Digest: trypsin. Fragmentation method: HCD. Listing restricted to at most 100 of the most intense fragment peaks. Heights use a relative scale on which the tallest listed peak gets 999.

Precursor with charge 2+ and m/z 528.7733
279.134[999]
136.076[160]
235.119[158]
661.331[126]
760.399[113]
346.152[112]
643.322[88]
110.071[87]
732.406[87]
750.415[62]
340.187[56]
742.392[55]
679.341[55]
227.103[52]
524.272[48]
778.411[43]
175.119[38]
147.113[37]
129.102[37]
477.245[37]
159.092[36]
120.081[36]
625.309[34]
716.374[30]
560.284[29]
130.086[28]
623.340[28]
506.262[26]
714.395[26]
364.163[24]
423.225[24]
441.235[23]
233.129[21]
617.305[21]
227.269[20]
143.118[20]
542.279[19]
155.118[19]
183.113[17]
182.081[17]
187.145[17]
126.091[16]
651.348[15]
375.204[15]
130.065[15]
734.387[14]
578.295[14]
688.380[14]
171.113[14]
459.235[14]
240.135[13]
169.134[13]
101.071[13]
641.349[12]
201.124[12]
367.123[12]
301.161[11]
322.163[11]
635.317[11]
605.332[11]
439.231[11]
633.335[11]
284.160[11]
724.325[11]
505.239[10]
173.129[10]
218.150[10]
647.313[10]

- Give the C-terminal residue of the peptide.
  Tyrosine, Y.

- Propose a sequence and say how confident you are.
  HPEITTVPY
P(correct): 99%

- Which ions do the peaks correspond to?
  110.071: imm H; 136.076: imm Y; 173.129: internal TV-CO; 182.081: y1; 183.113: internal TV-H2O; 201.124: internal TV; 227.103: internal PE; 235.119: b2; 279.134: y2; 340.187: internal PEI; 346.152: b3-H2O; 364.163: b3; 441.235: internal PEIT; 459.235: b4-H2O; 477.245: b4; 542.279: internal PEITT; 560.284: b5-H2O; 578.295: b5; 641.349: internal PEITTV; 651.348: a6; 661.331: b6-H2O; 679.341: b6; 750.415: a7; 760.399: b7-H2O; 778.411: b7

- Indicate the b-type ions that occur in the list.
  b2, b3, b4, b5, b6 and b7.